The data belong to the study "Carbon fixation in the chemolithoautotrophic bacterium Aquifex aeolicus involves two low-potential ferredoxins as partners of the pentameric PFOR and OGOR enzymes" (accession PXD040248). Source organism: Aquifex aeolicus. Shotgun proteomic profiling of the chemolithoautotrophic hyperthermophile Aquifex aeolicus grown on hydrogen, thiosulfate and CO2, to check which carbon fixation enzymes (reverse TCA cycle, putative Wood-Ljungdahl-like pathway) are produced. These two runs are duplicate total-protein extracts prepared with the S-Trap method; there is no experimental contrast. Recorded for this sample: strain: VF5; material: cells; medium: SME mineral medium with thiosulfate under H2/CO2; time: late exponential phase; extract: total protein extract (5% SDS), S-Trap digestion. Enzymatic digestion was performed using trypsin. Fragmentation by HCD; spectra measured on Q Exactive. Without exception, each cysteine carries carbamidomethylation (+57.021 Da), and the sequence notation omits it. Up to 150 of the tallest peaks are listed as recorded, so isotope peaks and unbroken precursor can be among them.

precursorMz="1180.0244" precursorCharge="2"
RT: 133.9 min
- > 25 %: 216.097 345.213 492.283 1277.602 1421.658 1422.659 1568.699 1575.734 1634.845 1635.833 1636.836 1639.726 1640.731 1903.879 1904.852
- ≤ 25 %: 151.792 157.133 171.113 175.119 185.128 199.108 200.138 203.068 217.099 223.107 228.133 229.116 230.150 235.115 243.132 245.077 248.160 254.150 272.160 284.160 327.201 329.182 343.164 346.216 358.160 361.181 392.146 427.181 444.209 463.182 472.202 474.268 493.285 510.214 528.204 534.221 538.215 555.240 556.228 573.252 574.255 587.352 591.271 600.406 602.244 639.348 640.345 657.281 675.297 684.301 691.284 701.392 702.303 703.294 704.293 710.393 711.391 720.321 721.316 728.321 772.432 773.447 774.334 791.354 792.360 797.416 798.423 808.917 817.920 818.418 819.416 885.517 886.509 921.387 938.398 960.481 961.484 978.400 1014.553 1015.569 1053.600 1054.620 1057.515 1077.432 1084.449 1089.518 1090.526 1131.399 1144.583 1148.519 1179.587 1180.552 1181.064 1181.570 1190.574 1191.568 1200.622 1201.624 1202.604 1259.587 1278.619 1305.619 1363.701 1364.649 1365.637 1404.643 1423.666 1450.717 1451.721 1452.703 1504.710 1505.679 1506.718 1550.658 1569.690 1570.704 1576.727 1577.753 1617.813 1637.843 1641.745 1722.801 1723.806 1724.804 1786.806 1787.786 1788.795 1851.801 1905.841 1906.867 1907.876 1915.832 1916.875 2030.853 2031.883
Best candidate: TNLDEFAM[Oxidation]GSSTEYSAFFPTK
Reliability: firm
Modifications: oxidation on M8
Calculated monoisotopic mass: 2358.0362 Da
Intensity explained: 56%
Protein match: Glutamyl-tRNA(Gln) amidotransferase subunit A (gatA, O66610)
Species: Aquifex aeolicus
Peak assignments: 248.16 y2; 345.21 y3; 492.28 y4; 639.35 y5; 710.39 y6; 797.42 y7; 960.48 y8; 1089.52 y9; 1190.57 y10; 1277.60 y11; 1364.65 y12; 1421.66 y13; 1568.70 y14; 1639.73 y15; 1786.81 y16; 1915.83 y17; 2030.85 y18; 216.10 b2; 329.18 b3; 444.21 b4; 573.25 b5; 720.32 b6; 791.35 b7; 938.40 b8; 230.15 y2-H2O; 327.20 y3-H2O; 474.27 y4-H2O; 1259.59 y11-H2O; 1404.64 y13-NH3; 1550.66 y14-H2O; 1575.73 y15-CH4SO; 1722.80 y16-CH4SO; 427.18 b4-NH3; 555.24 b5-H2O; 556.23 b5-NH3; 702.30 b6-H2O; 703.29 b6-NH3; 774.33 b7-NH3; 978.40 b9-NH3; 171.11 internal PT-CO; 199.11 internal PT; 200.14 internal NL-CO; 228.13 internal NL; 229.12 internal LD; 245.08 internal DE; 343.16 internal NLD; 358.16 internal LDE; 392.15 internal DEF; 463.18 internal DEFA; 472.20 internal NLDE; 217.10 b2 isotope; 346.22 y3 isotope; 493.29 y4 isotope; 574.26 b5 isotope; 704.29 b6-NH3 isotope; 711.39 y6 isotope; 792.36 b7 isotope; 798.42 y7 isotope; 961.48 y8 isotope; 1090.53 y9 isotope; 1191.57 y10 isotope; 1422.66 y13 isotope; 1423.67 y13 2nd isotope; 1569.69 y14 isotope; 1570.70 y14 2nd isotope; 1576.73 y15-CH4SO isotope; 1640.73 y15 isotope; 1641.75 y15 2nd isotope; 1723.81 y16-CH4SO isotope; 1724.80 y16-CH4SO 2nd isotope